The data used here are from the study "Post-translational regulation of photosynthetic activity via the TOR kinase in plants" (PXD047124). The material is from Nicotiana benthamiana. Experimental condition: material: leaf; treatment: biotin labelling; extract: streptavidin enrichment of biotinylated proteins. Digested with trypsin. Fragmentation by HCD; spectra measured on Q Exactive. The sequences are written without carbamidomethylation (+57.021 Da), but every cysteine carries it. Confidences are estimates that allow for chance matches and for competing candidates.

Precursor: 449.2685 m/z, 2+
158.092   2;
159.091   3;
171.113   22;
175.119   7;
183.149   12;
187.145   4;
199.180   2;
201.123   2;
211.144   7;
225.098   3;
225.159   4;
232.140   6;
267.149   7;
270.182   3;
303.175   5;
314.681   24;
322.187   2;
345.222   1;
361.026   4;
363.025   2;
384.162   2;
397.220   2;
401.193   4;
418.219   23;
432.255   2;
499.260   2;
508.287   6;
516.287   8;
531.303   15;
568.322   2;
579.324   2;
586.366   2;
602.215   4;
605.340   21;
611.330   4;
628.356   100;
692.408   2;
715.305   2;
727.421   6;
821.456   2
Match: GLVPLWGR (prob. 70%); alternatively GIVPLWGR (prob. 30%)
The I/L forms fit the peaks equally well.
Fragment annotation, taking the likeliest candidate: 158.092 -> y1-NH3 | 159.091 -> W immonium | 171.113 -> b2 | 175.119 -> y1 | 183.149 -> int(PL-CO) | 211.144 -> int(PL) | 232.140 -> y2 | 270.182 -> b3 | 314.681 -> y5^2 | 397.220 -> int(PLW) | 401.193 -> y3-NH3 | 418.219 -> y3 | 531.303 -> y4 | 611.330 -> y5-NH3 | 628.356 -> y5 | 727.421 -> y6